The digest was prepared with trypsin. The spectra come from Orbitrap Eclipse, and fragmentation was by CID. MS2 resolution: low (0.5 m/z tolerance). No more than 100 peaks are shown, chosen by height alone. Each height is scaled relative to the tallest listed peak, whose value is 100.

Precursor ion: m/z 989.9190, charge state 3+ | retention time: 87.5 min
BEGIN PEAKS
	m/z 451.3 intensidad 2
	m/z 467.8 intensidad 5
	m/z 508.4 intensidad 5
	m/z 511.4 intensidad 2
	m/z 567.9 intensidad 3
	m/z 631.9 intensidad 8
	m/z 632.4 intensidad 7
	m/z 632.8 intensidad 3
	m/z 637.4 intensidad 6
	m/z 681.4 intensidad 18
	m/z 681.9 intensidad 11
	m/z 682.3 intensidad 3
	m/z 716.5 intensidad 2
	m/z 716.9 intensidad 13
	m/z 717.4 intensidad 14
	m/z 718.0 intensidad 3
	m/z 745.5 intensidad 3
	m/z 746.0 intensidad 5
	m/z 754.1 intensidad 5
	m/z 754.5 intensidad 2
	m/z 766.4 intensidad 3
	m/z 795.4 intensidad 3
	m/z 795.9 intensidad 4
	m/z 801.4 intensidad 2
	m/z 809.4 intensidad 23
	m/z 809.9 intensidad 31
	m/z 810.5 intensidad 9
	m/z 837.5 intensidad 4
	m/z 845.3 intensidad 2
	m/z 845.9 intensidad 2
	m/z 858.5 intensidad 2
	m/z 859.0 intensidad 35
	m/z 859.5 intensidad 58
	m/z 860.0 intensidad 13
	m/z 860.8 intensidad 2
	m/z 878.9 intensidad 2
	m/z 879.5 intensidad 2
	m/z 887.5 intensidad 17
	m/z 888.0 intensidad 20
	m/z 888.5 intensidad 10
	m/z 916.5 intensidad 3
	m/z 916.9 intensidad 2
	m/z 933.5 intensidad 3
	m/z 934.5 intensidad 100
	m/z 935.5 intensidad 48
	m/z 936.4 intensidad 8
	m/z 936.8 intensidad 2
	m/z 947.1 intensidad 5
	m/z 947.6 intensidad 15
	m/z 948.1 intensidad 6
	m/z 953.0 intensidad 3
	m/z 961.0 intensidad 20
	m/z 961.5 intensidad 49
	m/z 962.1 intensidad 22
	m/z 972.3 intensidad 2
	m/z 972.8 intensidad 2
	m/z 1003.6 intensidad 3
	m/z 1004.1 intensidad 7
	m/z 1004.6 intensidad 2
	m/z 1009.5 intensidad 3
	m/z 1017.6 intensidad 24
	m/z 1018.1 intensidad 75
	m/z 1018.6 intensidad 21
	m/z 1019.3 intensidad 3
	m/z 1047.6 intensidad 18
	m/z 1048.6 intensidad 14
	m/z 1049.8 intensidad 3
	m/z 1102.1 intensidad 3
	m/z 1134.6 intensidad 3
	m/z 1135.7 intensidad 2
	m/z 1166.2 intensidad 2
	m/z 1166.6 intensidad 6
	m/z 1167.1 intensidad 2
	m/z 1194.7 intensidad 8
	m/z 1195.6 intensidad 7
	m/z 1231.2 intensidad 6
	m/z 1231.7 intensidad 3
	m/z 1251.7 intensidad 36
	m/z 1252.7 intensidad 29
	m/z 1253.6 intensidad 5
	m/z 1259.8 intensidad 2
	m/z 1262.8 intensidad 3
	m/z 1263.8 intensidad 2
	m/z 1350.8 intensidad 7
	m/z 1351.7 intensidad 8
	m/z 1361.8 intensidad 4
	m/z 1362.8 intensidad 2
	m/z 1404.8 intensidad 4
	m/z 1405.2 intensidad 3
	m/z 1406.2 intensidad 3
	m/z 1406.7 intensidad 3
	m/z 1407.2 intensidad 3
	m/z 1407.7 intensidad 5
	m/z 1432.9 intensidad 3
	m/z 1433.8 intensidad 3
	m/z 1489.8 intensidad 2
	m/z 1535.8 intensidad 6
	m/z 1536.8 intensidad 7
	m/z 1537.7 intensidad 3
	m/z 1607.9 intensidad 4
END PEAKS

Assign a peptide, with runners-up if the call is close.
[TMTpro]-K[TMTpro]GNILQVAGQVGFLPAEEGK[TMTpro] (99%)

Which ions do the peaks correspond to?
451.3 is y(1) +K[TMTpro] | 508.4 is y(2) +G | 637.4 is y(3) +E | 766.4 is y(4) +E | 837.5 is y(5) +A | 934.5 is y(6) +P | 1047.6 is y(7) +L | 1194.7 is y(8) +F | 1251.7 is y(9) +G | 1350.8 is y(10) +V | 1535.8 is y(12) +GQ | 1134.6 is b(5) | 1262.8 is b(6) +Q | 631.9 is b(6)²⁺ | 1361.8 is b(7) +V | 681.4 is b(7)²⁺ | 1432.9 is b(8) +A | 717.4 is b(8)²⁺ | 809.9 is b(10)²⁺ +GQ | 859.0 is b(11)²⁺ +V | 888.0 is b(12)²⁺ +G | 961.5 is b(13)²⁺ +F | 1018.1 is b(14)²⁺ +L | 1166.2 is b(17)²⁺ +PAE | 916.5 is y(6)-H2O | 935.5 is y(6)+i | 1048.6 is y(7)+i | 1135.7 is b(5)+i | 1195.6 is y(8)+i | 1252.7 is y(9)+i | 1263.8 is b(6)+i | 1362.8 is b(7)+i | 1433.8 is b(8)+i

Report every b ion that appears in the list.
b5, b6, b7, b8, b10, b11, b12, b13, b14 and b17.

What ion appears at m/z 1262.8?
The m/z 1262.8 peak is b(6), meaning the first 6 residues (KGNILQ), charge 1+.

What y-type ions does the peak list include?
y1, y2, y3, y4, y5, y6, y7, y8, y9, y10 and y12.

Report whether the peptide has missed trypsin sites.
Yes: after K1 (1 in all).